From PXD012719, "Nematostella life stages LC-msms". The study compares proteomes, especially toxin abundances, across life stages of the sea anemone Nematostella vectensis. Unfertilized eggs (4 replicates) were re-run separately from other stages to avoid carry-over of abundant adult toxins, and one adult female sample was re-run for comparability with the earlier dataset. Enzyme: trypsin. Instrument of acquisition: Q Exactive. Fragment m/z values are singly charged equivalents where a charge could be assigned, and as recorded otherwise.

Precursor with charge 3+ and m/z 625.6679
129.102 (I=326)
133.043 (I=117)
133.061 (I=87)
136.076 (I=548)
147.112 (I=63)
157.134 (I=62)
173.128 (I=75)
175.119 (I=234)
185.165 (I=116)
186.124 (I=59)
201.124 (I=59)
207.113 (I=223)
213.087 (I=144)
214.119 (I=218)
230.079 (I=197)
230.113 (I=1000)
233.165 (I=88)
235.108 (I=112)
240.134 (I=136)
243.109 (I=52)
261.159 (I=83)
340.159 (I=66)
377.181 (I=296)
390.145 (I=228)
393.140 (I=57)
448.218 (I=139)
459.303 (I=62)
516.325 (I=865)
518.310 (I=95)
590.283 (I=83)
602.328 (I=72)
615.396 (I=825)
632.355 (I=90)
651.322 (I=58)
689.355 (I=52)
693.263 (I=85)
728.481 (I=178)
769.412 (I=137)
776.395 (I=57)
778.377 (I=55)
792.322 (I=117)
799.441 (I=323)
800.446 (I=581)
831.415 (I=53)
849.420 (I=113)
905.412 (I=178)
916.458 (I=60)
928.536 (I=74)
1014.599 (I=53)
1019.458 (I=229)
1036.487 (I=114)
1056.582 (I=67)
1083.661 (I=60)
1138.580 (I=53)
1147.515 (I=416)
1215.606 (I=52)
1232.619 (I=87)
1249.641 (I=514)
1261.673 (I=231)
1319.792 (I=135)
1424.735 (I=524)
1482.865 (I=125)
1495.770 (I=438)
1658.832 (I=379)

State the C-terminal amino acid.
Arginine, i.e. R.

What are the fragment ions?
{"y1 +R": 175.12, "y4 +GVK": 459.30, "y5 +G": 516.33, "y6 +V": 615.40, "y7 +L": 728.48, "y10 +INQ": 1083.66, "y12 +HV": 1319.79, "y13 +Y": 1482.87, "b2 +DN": 230.08, "b3 +Y": 393.14, "b5 +YH": 693.26, "b6 +V": 792.32, "b7 +I": 905.41, "b8 +N": 1019.46, "b9 +Q": 1147.52, "b14-NH3^2": 778.38, "internal-VGG": 214.12, "imm. Y": 136.08}

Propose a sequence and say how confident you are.
DNYYHVINQLVGGVKR
Assignment confidence: 99%

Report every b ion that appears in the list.
b2, b3, b5, b6, b7, b8 and b9.